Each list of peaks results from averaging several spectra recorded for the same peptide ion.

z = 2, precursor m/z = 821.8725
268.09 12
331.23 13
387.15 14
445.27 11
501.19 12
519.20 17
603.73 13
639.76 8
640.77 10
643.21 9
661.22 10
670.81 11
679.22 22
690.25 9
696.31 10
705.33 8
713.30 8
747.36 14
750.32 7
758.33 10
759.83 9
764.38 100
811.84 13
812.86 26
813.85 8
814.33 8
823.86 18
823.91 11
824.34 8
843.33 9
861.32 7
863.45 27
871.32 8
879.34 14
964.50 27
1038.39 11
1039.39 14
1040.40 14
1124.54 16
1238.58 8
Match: ESSTNC[+57.0215]TVN[+0.9840]GFNIAK (confidence 80%); or ESSTNC[+57.0215]TVNGFN[+0.9840]IAK (confidence 20%)
These differ only in where the modification sits.
Assigned peaks (top candidate): y7 = 764.38, y9 = 964.50, y8 = 863.45, prec-H2O^2 = 812.86, b6 = 679.22, b5 = 519.20, b8 = 879.34, b4-H2O = 387.15, y7-NH3 = 747.36, y3 = 331.23, b5-H2O = 501.19, y4 = 445.27, b6-H2O = 661.22

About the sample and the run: Organism(s): Zea mays. Fragmentation technique: CID.